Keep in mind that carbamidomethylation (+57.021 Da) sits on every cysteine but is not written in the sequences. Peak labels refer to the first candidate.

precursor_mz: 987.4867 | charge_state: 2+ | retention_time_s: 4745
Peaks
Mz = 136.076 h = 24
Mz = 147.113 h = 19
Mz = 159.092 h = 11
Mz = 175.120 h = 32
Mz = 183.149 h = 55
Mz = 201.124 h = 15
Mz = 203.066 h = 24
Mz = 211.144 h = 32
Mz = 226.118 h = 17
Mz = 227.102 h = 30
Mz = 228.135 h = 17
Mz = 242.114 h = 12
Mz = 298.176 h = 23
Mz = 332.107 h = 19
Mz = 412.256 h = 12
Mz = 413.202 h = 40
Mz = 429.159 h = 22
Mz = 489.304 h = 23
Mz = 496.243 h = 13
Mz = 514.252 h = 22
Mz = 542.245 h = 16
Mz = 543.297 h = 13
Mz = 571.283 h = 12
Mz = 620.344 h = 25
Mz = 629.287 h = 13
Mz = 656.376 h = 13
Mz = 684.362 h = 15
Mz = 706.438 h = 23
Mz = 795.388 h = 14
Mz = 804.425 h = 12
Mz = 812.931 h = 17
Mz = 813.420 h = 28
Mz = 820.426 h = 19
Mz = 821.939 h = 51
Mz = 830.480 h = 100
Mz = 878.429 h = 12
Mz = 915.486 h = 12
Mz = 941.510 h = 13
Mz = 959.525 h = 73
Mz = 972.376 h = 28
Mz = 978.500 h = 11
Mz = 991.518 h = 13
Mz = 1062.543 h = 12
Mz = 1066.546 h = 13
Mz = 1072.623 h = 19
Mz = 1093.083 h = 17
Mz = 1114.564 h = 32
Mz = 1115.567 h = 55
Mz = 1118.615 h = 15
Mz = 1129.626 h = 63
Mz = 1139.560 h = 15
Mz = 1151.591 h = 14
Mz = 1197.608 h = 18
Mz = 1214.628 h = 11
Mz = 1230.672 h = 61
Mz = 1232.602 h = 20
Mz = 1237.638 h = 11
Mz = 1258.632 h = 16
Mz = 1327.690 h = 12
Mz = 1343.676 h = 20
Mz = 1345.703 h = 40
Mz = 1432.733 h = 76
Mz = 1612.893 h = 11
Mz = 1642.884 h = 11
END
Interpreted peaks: 147.113 is y1, 183.149 is internal PL-CO, 201.124 is internal LS, 203.066 is b2, 211.144 is internal PL, 227.102 is internal EP, 298.176 is internal PLS, 332.107 is b3, 413.202 is internal PLSD, 429.159 is b4, 489.304 is y5, 514.252 is a5, 542.245 is b5, 620.344 is y6, 812.931 is y16-H2O(2+), 813.420 is y16-NH3(2+), 821.939 is y16(2+), 830.480 is y8, 941.510 is y9-H2O, 959.525 is y9, 1129.626 is y11, 1230.672 is y12, 1327.690 is y13-H2O, 1345.703 is y13, 1432.733 is y14, 1642.884 is y16
Putative peptide: SDEPLSDTGIEPIMGATIK
Match confidence: 0.99
Share of listed intensity explained: 58%
Bonds covered: 12 of 18
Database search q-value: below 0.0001
Precursor neutral mass: 1972.959 Da
Residues whose order the peaks leave open: S1-D2, G9-I10, P12-I13, G15-I18

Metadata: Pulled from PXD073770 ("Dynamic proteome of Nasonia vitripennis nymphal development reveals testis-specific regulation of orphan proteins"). Biological source: Nasonia vitripennis. Digest: trypsin. The peptides were measured on Q Exactive HF.